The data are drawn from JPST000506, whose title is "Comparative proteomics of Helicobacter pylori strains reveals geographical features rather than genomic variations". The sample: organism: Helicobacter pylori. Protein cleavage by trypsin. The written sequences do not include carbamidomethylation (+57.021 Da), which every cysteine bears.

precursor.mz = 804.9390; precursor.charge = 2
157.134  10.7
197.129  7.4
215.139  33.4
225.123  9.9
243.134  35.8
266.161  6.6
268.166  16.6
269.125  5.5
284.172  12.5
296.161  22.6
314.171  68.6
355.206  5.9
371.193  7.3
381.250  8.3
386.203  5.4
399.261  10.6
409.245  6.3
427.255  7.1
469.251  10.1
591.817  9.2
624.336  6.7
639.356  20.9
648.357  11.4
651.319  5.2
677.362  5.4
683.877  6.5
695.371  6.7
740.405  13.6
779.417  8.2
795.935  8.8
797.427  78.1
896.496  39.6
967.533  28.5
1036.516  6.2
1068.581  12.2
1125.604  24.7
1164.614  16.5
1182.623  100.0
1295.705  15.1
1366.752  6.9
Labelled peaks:
  215.139 a2
  225.123 b2-H2O
  243.134 b2
  266.161 y2-H2O
  284.172 y2
  296.161 b3-H2O
  314.171 b3
  355.206 y3
  386.203 internal TGLN
  399.261 a4
  409.245 b4-H2O
  427.255 b4
  469.251 y4
  591.817 y13(2+)
  624.336 b7-H2O
  639.356 y6
  648.357 y14(2+)
  683.877 y15(2+)
  695.371 b8-H2O
  740.405 y7
  779.417 y8-H2O
  795.935 precursor-H2O(2+)
  797.427 y8
  896.496 y9
  967.533 y10
  1068.581 y11
  1125.604 y12
  1164.614 y13-H2O
  1182.623 y13
  1295.705 y14
  1366.752 y15
Suggested sequence: ELAIGGTAVGTGLNAHK
Estimated probability: 0.99
Formula: C69H117N21O23
Calculated mass: 1607.8631 Da
Precursor mass error: +0.2 ppm
Backbone bonds with an ion: 13 of 16
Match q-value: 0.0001
Protein's organism: Helicobacter pylori
Measured neutral mass: 1607.863 Da